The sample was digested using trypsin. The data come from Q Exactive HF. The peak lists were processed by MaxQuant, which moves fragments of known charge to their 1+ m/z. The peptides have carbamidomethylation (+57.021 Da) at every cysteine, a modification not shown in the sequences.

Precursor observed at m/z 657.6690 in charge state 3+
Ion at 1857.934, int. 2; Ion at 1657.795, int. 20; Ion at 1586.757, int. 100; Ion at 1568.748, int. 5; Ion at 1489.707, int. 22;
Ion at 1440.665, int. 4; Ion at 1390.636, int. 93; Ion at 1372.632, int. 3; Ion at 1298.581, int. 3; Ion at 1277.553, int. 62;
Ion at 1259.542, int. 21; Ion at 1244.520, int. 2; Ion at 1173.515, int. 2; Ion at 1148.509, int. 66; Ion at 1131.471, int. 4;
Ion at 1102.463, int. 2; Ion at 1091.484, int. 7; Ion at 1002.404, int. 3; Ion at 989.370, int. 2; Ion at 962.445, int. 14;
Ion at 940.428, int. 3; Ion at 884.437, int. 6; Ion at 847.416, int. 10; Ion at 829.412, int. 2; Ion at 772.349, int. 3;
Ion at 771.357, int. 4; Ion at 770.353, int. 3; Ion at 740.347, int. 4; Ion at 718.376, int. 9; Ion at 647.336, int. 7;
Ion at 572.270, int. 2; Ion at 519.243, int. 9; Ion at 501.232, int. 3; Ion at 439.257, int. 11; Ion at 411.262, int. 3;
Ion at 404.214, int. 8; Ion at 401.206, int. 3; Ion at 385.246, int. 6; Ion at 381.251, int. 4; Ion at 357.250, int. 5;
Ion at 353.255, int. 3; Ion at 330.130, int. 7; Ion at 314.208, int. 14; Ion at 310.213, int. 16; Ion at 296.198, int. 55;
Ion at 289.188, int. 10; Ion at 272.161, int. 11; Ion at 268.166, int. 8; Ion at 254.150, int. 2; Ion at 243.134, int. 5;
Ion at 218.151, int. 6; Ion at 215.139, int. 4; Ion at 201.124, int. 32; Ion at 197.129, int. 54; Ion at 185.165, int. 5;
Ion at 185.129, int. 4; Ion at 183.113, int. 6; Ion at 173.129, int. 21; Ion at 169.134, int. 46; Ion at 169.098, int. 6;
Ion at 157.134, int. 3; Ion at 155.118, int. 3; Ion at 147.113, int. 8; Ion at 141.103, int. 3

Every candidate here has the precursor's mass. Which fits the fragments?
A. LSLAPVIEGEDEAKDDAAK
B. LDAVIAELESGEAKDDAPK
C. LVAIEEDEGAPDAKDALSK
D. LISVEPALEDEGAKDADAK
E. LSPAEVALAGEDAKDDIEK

A, sequence LSLAPVIEGEDEAKDDAAK.

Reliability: very high, 99%
Peak annotations:
- 141.103: int(AP-CO)
- 147.113: y1
- 157.134: int(LA-CO)
- 169.098: int(AP)
- 169.134: int(PV-CO)
- 173.129: a2
- 183.113: b2-H2O
- 185.129: int(LA)
- 197.129: int(PV)
- 201.124: b2
- 215.139: int(IE-CO)
- 218.151: y2
- 243.134: int(IE)
- 268.166: int(APV)
- 272.161: y3-NH3
- 289.188: y3
- 296.198: b3-H2O
- 310.213: int(PVI)
- 314.208: b3
- 357.250: a4
- 381.251: int(LAPV)
- 385.246: b4
- 404.214: y4
- 439.257: int(PVIE)
- 501.232: y5-H2O
- 519.243: y5
- 647.336: y6
- 718.376: y7
- 847.416: y8
- 962.445: y9
- 1091.484: y10
- 1148.509: y11
- 1259.542: y12-H2O
- 1277.553: y12
- 1372.632: y13-H2O
- 1390.636: y13
- 1489.707: y14
- 1568.748: y15-H2O
- 1586.757: y15
- 1657.795: y16